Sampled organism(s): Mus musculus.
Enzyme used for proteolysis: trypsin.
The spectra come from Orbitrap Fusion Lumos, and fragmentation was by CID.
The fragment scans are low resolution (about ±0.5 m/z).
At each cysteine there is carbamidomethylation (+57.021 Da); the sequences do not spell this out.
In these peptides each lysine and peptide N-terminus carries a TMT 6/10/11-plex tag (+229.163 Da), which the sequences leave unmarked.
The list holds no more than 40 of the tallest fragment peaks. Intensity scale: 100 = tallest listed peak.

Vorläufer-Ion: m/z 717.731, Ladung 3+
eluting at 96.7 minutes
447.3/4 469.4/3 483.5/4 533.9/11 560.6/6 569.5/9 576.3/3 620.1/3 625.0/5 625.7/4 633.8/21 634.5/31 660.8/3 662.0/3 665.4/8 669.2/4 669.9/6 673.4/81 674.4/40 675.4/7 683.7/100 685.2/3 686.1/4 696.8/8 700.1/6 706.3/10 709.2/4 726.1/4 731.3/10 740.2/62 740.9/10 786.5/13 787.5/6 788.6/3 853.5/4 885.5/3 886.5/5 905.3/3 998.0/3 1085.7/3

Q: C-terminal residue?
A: K, lysine.

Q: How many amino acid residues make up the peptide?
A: Residues: 16.

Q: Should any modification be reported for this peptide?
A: No reportable modification.

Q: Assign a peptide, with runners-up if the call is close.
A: IEANGNHTAEVIPEAK - 0.99

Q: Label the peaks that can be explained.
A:
447.3 y(2)+
576.3 y(3)+
673.4 y(4)+
786.5 y(5)+
885.5 y(6)+
1085.7 y(8)+
905.3 y(15)++
533.9 b(8)++
569.5 b(9)++
633.8 b(10)++
683.7 b(11)++
740.2 b(12)++
731.3 b(12)-H2O++ or b(12)-NH3++
674.4 y(4)+ isotope
787.5 y(5)+ isotope

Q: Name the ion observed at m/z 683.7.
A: The peak at m/z 683.7 is b(11)++: the first 11 residues (IEANGNHTAEV), charge 2+.

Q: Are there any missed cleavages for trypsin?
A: Zero missed sites.